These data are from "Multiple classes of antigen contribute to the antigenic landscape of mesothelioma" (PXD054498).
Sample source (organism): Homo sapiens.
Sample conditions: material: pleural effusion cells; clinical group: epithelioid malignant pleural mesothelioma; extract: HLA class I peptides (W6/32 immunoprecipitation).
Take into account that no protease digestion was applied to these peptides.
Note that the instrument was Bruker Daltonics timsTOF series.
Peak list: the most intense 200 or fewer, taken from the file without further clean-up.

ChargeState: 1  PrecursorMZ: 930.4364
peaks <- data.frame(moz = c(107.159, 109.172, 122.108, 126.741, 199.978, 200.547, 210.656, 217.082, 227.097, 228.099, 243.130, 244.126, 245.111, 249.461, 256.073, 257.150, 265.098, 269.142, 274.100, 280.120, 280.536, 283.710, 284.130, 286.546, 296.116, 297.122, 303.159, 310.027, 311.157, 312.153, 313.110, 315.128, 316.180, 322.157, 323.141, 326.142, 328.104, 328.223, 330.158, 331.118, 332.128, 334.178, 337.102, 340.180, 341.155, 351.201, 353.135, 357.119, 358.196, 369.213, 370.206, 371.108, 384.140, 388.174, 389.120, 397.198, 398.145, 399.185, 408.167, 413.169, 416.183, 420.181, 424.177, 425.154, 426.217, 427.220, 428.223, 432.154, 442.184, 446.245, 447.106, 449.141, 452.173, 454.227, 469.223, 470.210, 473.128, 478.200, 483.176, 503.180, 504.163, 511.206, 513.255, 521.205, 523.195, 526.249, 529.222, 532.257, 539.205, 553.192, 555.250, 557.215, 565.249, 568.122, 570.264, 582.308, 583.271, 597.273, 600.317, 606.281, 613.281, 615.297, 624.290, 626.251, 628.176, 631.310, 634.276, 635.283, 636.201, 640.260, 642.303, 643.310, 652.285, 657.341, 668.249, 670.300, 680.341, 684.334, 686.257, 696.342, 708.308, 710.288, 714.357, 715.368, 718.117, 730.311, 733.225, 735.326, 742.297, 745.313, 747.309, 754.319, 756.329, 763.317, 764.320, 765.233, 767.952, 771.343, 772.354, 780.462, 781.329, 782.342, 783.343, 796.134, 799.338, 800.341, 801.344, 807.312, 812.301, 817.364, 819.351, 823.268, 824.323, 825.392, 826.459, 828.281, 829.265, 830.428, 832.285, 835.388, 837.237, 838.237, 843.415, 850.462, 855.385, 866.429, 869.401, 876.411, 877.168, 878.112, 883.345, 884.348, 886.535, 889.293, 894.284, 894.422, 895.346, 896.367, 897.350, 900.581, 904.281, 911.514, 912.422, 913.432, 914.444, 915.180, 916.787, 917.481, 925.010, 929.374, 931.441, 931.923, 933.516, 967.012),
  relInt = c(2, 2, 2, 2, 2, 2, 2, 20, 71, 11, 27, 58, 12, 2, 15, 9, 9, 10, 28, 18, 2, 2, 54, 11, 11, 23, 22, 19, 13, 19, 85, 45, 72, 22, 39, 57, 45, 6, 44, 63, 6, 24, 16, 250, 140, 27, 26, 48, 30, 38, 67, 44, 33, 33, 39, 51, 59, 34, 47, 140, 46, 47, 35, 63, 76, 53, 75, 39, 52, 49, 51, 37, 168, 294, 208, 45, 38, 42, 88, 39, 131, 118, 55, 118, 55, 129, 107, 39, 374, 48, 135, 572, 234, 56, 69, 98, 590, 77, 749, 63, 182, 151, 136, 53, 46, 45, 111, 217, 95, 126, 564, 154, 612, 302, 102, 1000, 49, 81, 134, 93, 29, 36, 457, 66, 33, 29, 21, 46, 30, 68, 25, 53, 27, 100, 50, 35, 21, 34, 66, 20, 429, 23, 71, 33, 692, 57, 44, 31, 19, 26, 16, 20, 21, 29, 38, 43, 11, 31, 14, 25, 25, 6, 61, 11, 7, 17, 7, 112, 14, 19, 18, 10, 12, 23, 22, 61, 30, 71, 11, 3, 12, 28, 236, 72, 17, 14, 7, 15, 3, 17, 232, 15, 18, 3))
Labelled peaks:
m/z 600.317: y5
m/z 657.341: y6
m/z 714.357: y7
m/z 843.415: y8
m/z 217.082: b2
m/z 274.100: b3
m/z 331.118: b4
m/z 557.215: b6
m/z 670.300: b7
m/z 799.338: b8
m/z 243.130: y2-H2O
m/z 582.308: y5-H2O
m/z 696.342: y7-H2O
m/z 825.392: y8-H2O
m/z 313.110: b4-H2O
m/z 539.205: b6-H2O
m/z 652.285: b7-H2O
m/z 781.329: b8-H2O
m/z 529.222: a6
m/z 642.303: a7
m/z 771.343: a8
m/z 912.422: p-H2O
m/z 227.097: internal PE
m/z 340.180: internal PEL
m/z 397.198: internal GPEL
m/z 469.223: internal PELE
m/z 228.099: internal PE 13C
m/z 643.310: a7 13C
m/z 715.368: y7 13C
m/z 782.342: b8-H2O 13C
m/z 800.341: b8 13C
m/z 801.344: b8 13C2
m/z 913.432: p-H2O 13C
m/z 914.444: p-H2O 13C2
Putative peptide: SEGGPELEL
Certainty: 0.99
Not ruled out: -
Mods: none
Monoisotopic mass: 929.4342 Da
Matched intensity: 48%
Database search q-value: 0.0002